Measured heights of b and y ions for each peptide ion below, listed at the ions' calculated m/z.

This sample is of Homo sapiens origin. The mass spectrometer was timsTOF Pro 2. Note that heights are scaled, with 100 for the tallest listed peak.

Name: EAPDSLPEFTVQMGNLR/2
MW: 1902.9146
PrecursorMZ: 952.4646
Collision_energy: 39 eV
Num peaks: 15
459.27 84 y4
500.20 100 b5
590.31 98 y5
613.28 75 b6
710.34 75 b7
718.37 80 y6
817.43 80 y7
918.48 67 y8
986.45 59 b9
1065.55 95 y9
1087.49 52 b10
1186.56 69 b11
1194.59 77 y10
1291.65 72 y11
1502.68 62 b14

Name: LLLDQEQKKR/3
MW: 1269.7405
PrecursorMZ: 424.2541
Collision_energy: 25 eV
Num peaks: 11
408.74 77 y6++
431.31 19 y3
466.25 64 y7++
522.79 100 y8++
559.37 19 y4
579.34 83 y9++
583.34 16 b5
688.41 44 y5
816.47 33 y6
931.50 43 y7
1044.58 20 y8

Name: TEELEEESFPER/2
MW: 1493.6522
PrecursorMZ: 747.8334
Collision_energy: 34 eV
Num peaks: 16
231.10 77 b2
360.14 90 b3
401.21 100 y3
473.22 41 b4
548.28 66 y4
602.27 31 b5
635.31 51 y5
731.31 20 b6
764.36 61 y6
860.35 25 b7
893.40 52 y7
947.38 38 b8
1022.44 98 y8
1094.45 64 b9
1135.53 38 y9
1264.57 35 y10

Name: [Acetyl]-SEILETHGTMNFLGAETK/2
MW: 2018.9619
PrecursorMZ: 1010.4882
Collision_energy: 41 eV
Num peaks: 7
715.35 65 b6
765.41 62 y7
852.41 18 b7
1010.48 100 b9
1010.50 92 y9
1255.56 55 b11
1648.80 73 y15

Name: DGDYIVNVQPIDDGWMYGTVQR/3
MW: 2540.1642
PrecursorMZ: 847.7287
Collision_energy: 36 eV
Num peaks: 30
288.08 42 b3
303.18 24 y2
402.25 29 y3
427.71 35 y7++
451.15 30 b4
503.29 23 y4
520.75 18 y8++
560.32 94 y5
564.23 50 b5
663.30 29 b6
664.29 22 y11++
720.83 15 y12++
723.38 100 y6
769.36 50 y13++
777.34 33 b7
833.39 28 y14++
854.42 30 y7
876.41 37 b8
939.94 44 y16++
989.48 28 y17++
1004.47 41 b9
1040.50 14 y8
1097.52 12 y9
1127.55 18 y19++
1212.55 5 y10
1214.61 18 b11
1327.57 30 y11
1329.63 23 b12
1440.66 25 y12
1537.71 26 y13

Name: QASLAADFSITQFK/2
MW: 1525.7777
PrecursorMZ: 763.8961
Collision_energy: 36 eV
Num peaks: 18
294.18 71 y2
400.22 42 b4
471.26 90 b5
523.29 65 y4
542.29 59 b6
636.37 15 y5
657.32 27 b7
723.40 78 y6
804.39 100 b8
870.47 77 y7
891.42 53 b9
985.50 69 y8
1056.54 63 y9
1105.55 53 b11
1127.57 37 y10
1233.61 33 b12
1240.66 72 y11
1327.69 50 y12

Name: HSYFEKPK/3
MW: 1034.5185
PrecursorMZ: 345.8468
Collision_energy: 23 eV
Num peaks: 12
225.10 65 b2
244.17 88 y2
372.26 53 y3
388.16 26 b3
445.21 92 b7++
449.74 100 y7++
501.30 65 y4
535.23 66 b4
648.37 80 y5
664.27 80 b5
792.37 96 b6
811.43 42 y6

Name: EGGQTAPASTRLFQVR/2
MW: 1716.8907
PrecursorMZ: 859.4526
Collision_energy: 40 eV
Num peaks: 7
372.15 71 b4
544.24 36 b6
549.31 100 y4
662.40 72 y5
799.36 51 b9
1245.71 32 y11
1543.79 13 b15